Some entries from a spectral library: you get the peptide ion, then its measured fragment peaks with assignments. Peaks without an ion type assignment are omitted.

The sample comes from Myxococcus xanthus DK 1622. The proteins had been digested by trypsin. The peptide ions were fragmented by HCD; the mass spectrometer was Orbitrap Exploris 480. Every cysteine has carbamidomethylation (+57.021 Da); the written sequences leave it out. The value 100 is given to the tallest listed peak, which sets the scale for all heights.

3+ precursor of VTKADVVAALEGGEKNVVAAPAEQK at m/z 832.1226
> 1083.5818: I = 100 = y22++
> 765.4174: I = 94 = y23+++
> 572.3042: I = 88 = y5
> 1048.0605: I = 66 = y21++
> 891.4763: I = 61 = y18++
> 941.0080: I = 59 = y19++
> 813.4449: I = 55 = y8
> 714.3796: I = 52 = y7
> 826.4514: I = 45 = parent-NH3+++
> 799.1039: I = 41 = y24+++
> 400.2561: I = 36 = b4
> 1147.6252: I = 34 = y23++
> 643.3417: I = 32 = y6
> 614.3505: I = 31 = b6
> 990.5440: I = 28 = y20++
> 515.2830: I = 27 = b5
> 1026.5602: I = 26 = y10
> 275.1715: I = 26 = y2
> 855.9541: I = 25 = y17++
> 713.4196: I = 22 = b7
> 912.5135: I = 21 = y9
> 841.4614: I = 21 = b17++
> 820.4444: I = 20 = y16++
> 258.1435: I = 18 = b5++
> 382.2458: I = 18 = b4-H2O
> 699.3751: I = 17 = y14++
> 962.0275: I = 16 = b20++
> 855.4956: I = 15 = b9
> 792.4330: I = 15 = b16++ M+1
> 329.2213: I = 14 = b3
> 784.4548: I = 14 = b8
> 791.9260: I = 13 = b16++
> 1397.7394: I = 13 = y14
> 926.5066: I = 12 = b19++
> 1340.7054: I = 12 = b14
> 315.1668: I = 11 = int KAD
> 426.1977: I = 11 = int PAEQ
> 763.8965: I = 11 = y15++
> 891.0004: I = 11 = b18++
> 1097.6234: I = 11 = b11
> 298.1398: I = 10 = int PAE
> 257.1606: I = 9 = y2-H2O
> 1154.6432: I = 9 = b12
> 414.2357: I = 9 = int KADV
> 577.8312: I = 9 = b12++
> 968.5759: I = 8 = b10
> 404.2136: I = 8 = y3
> 1526.7744: I = 7 = y15
> 385.2076: I = 7 = int ADVV
Estimated probability: 0.99

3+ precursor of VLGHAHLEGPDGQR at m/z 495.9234
> 637.3051: I = 100 = y12++
> 629.3011: I = 72 = y6
> 693.8476: I = 64 = y13++
> 360.1987: I = 43 = y3
> 758.3454: I = 39 = y7
> 1008.4962: I = 31 = y9
> 540.2650: I = 22 = y10++
> 608.7968: I = 20 = y11++
> 490.2440: I = 19 = parent-NH3+++
> 308.1717: I = 16 = b6++
> 572.2777: I = 15 = y5
> 504.7558: I = 13 = y9++
> 871.4346: I = 12 = y8
> 286.6447: I = 12 = y5++
> 266.1231: I = 11 = int GHA
> 615.3290: I = 11 = b6
Estimated probability: 0.99

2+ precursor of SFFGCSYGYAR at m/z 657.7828
> 933.3885: I = 100 = y8
> 1080.4575: I = 71 = y9
> 716.3364: I = 42 = y6
> 876.3680: I = 29 = y7
> 629.3018: I = 23 = y5
> 466.2394: I = 21 = y4
> 540.7293: I = 9 = y9++
> 365.1297: I = 7 = int FGC
Estimated probability: 0.99

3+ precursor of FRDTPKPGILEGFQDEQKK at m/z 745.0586
> 739.3894: I = 100 = parent-NH3+++
> 980.4893: I = 92 = y8 M+1
> 979.4867: I = 85 = y8
> 627.8455: I = 78 = b11++
> 1108.5306: I = 74 = y9
> 506.7822: I = 55 = b9++
> 1221.6077: I = 55 = y10
> 851.4293: I = 54 = b15++
> 532.2991: I = 53 = y4
> 739.0568: I = 52 = parent-H2O+++
> 563.3248: I = 52 = b10++
> 1044.5309: I = 45 = b18++ M+1
> 520.2498: I = 37 = b4
> 916.4510: I = 37 = b16++ M+1
> 728.3643: I = 31 = b6-NH3
> 268.1646: I = 31 = int PGI
> 275.2076: I = 28 = y2
> 1044.0366: I = 27 = b18++
> 915.9517: I = 23 = b16++
> 727.3815: I = 22 = b6-H2O
> 922.4621: I = 20 = y7
> 793.9171: I = 18 = b14++
> 403.2680: I = 18 = y3
> 647.3342: I = 16 = y5
> 736.3630: I = 16 = y13-NH3++
> 656.3531: I = 16 = b12++
> 450.2391: I = 16 = b8++
> 729.8925: I = 15 = b13++
> 775.3965: I = 14 = y6
> 1488.7594: I = 14 = y13
> 611.3041: I = 13 = y10++
> 419.2060: I = 13 = b3
> 1091.5106: I = 12 = y9-NH3
> 1012.5446: I = 12 = b9
> 287.1509: I = 11 = b2-NH3
> 257.1628: I = 11 = int QK
> 421.7283: I = 11 = b7++
> 381.2507: I = 11 = int PGIL
> 304.1770: I = 10 = b2
> 373.2054: I = 10 = b6++
> 965.4965: I = 10 = y17++
Estimated probability: 0.99